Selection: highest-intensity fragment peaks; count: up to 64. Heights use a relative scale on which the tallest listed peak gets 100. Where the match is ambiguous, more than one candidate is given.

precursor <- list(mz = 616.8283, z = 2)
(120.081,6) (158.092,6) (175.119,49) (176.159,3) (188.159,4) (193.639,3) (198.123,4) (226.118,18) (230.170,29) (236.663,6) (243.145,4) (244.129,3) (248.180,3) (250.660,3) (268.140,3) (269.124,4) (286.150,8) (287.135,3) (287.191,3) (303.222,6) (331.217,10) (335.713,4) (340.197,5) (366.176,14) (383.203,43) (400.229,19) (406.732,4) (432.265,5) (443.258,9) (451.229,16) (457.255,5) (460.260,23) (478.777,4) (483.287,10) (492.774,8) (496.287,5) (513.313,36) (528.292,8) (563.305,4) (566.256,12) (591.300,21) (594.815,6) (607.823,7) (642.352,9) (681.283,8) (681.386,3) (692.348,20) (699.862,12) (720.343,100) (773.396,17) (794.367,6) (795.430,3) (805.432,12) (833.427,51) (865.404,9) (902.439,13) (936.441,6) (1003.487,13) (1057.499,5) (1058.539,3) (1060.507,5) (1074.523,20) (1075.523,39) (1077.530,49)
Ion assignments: 175.119 y1, 400.229 y3, 513.313 y4, 642.352 y5, 773.396 y6, 902.439 y7, 331.217 b1, 460.260 b2, 591.300 b3, 720.343 b4, 833.427 b5, 1058.539 b7, 158.092 y1-17, 286.150 y2-17, 383.203 y3-17, 496.287 y4-17, 303.222 a1, 432.265 a2, 563.305 a3, 692.348 a4, 805.432 a5, 607.823 p-18(2+), 198.123 internal PQ-28, 226.118 internal PQ, 230.170 whole tag
Call: (+229.16)-TEMELPQR
Match confidence: firm
Close rivals: none
PTMs: a TMT 6/10/11-plex tag on the N-terminus
Calculated mass: 1231.6434 Da
Precursor error: -1.1 ppm
Explained intensity: 61%
Backbone bonds with an ion: 6 of 7
Protein's organism: Drosophila melanogaster
Probable second peptide in the scan: (+229.16)-RNPTNTAALDDFER [z=3] - 451.229 y3, 566.256 y4, 681.283 y5, 794.367 y6, 865.404 y7, 936.441 y8

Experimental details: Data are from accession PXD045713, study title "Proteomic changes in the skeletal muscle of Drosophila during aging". The sample is from Drosophila melanogaster. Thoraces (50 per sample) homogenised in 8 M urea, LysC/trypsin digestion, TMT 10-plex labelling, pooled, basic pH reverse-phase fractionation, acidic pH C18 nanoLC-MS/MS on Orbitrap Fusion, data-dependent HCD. The sample: run type: fraction series; strain: w1118; material: thorax (skeletal muscle), male; mixed conditions: age 1 week and 8 weeks; fraction: 3. Cleavage enzyme: trypsin. Measured on Orbitrap Fusion (HCD).